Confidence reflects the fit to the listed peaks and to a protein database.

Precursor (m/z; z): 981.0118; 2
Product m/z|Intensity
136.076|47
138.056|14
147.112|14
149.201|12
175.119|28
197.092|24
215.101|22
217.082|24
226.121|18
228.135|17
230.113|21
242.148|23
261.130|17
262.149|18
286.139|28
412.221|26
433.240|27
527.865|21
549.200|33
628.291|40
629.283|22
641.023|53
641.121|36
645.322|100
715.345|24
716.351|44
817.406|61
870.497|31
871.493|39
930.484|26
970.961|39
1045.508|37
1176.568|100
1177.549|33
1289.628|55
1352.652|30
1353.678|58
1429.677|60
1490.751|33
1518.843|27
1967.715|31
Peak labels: [(147.112, "y1"), (433.240, "y4"), (645.322, "y6"), (716.351, "y7"), (817.406, "y8"), (930.484, "y9"), (1045.508, "y10"), (1176.568, "y11"), (1289.628, "y12"), (230.113, "b3"), (628.291, "y6-NH3")]
Candidate: GTALESLIMDITAPDSQAK 90%
Elemental formula: C83H141N21O31S
Error: +13.6 ppm
Matched intensity: 37%
Bond coverage: 10 of 18
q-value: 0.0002
Protein match: Microtubule-actin cross-linking factor 1, isoforms 1/2/3/4 (Macf1, Q9QXZ0)
Residues: 4352-4370
Protein's organism: Mus musculus
Observed mass: 1960.009 Da
Stretches of unproven order: G1-A3, L4-L7, P14-D15, S16-A18

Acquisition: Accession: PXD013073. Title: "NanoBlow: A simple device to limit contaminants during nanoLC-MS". The biological material was derived from Mus musculus. Conditions of this sample: material: brain tryptic digest; dose: 100 ng peptide injected. Digestion protease: trypsin. Mass spectrometer: Q Exactive. Fragmentation method: HCD.